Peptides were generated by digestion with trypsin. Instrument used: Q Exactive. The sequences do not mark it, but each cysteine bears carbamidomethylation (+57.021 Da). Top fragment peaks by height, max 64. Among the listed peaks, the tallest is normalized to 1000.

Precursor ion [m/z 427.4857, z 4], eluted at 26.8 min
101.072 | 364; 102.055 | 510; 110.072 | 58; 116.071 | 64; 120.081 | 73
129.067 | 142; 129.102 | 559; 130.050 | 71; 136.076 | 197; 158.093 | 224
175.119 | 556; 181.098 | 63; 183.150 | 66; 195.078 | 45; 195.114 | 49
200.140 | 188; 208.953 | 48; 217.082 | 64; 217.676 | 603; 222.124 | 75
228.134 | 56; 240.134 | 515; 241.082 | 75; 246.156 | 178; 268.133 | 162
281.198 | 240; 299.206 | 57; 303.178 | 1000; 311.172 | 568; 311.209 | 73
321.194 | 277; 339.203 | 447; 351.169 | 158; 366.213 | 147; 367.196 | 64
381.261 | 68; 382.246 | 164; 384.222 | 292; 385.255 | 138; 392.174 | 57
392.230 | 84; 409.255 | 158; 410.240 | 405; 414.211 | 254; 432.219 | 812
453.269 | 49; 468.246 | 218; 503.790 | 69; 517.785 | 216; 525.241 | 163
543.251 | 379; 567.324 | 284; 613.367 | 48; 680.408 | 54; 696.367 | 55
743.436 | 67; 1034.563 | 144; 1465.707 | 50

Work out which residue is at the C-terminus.
The residue is arginine (R).

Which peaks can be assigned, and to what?
- y1, 175.119
- y2, 246.156
- y3, 303.178
- y4, 432.219
- b2, 240.134
- b3, 339.203
- b4, 468.246
- b9, 1034.563
- b9(2+), 517.785
- y1-NH3, 158.093
- y4-H2O, 414.211
- y5-NH3, 543.251
- b2-H2O, 222.124
- b3-H2O, 321.194
- a3, 311.209
- internal GA, 129.067
- internal PLRAE, 567.324
- internal PLRAEL, 680.408
- imm Q, 101.072
- imm E, 102.055

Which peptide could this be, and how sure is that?
  [-17.0265]-QKVEPLRAELQEGAR	99%